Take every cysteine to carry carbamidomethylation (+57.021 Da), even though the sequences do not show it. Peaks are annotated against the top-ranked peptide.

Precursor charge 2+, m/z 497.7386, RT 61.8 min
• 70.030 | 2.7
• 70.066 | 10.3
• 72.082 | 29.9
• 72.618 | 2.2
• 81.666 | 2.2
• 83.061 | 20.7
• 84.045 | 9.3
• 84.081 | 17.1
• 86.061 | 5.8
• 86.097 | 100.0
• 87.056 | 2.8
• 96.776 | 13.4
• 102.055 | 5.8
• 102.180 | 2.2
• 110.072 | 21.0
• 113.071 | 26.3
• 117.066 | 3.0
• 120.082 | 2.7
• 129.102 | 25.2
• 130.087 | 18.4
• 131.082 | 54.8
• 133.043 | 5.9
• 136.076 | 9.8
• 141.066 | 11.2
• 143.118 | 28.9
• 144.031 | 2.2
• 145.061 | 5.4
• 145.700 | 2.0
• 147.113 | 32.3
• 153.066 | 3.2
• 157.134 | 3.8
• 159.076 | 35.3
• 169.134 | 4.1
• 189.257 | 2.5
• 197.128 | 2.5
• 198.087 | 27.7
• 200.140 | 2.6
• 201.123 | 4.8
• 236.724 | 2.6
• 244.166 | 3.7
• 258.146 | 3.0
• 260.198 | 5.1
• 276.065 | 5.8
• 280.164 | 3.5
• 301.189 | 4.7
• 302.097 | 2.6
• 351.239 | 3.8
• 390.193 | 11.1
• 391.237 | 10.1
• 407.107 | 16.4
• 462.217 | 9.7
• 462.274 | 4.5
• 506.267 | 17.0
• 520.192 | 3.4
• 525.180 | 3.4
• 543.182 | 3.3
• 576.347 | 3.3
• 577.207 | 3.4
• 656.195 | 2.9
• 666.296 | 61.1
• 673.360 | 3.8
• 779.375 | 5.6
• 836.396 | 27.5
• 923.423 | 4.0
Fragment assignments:
84.08	immonium K-NH3
86.10	immonium L/I
117.07	int(SG-CO)
129.10	y1-H2O+
130.09	y1-NH3+
131.08	a2+
133.04	immonium C(cam)
141.07	b2-H2O+
145.06	int(SG)
147.11	y1+
159.08	b2+
198.09	b3-H2O+
258.15	int(SGL)
260.20	y2+
276.07	int(CD)
390.19	y6++
391.24	y3+
407.11	int(CDM)
462.22	y8++
506.27	y4+
520.19	int(LCDM)
666.30	y5+
779.38	y6+
836.40	y7+
923.42	y8+
Possible identities:
#1 ASGLCDMIK: 99%
Modifications: only the fixed ones; Elemental formula: C40H71N11O14S2; Error: +0.3 ppm; Explained intensity: 66%; From protein: Thiazole synthase (thiG, O31618); Protein positions: 90-98; Measured neutral mass: 993.463 Da; Order not fixed by the main ion series: none

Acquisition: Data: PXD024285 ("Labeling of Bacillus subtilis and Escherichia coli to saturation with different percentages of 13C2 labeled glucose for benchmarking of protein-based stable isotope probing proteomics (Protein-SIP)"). Species in the dataset: Escherichia coli and Bacillus subtilis subsp. subtilis 6051-HGW. Experimental condition: strain: ATCC 6051; material: cells; medium: Bacillus minimal medium with glucose; treatment: glucose-2-13C labeling; dose: 0% 13C2 glucose (natural abundance). Digested with trypsin. Instrument: Q Exactive Plus, HCD.